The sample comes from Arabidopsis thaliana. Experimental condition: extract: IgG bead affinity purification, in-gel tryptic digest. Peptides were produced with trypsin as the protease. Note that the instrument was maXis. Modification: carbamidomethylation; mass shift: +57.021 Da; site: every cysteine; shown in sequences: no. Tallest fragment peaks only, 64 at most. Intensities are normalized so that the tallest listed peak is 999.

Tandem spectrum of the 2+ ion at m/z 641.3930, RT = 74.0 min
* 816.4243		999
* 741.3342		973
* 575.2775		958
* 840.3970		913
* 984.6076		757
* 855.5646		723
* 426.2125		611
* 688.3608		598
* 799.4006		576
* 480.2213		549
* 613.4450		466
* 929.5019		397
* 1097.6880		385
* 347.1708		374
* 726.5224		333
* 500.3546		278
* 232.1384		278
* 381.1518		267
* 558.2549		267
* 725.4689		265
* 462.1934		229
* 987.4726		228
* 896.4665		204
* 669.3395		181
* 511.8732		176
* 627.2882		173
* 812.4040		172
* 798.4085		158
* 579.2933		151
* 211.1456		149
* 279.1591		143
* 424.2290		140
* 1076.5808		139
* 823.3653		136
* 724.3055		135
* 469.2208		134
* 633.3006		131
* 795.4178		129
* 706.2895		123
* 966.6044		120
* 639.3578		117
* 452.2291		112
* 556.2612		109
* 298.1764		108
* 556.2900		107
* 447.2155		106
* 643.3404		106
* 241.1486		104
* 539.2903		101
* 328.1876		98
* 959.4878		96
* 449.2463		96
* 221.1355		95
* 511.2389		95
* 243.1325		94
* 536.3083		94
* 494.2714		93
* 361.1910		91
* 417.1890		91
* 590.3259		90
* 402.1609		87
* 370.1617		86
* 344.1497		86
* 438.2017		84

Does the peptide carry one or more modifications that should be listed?
None to report.

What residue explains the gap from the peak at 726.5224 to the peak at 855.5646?
The spacing comes out at 129.0422. That corresponds to glutamate (E), residue mass 129.0426.

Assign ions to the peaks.
500.3546	y4
613.4450	y5 +L
726.5224	y6 +L
855.5646	y7 +E
984.6076	y8 +E
1097.6880	y9 +L
298.1764	b3 +SPL
556.2612	b5 +EE
669.3395	b6 +L
966.6044	y8-H2O

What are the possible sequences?
SPLEELLIVLR - high

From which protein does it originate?
(thale cress) hypothetical protein (AT9943_LOCUS14487, A0A7G2EV87), residues 1122 to 1132 (other genes whose proteins hold it: 4).

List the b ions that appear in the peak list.
b3, b5 and b6.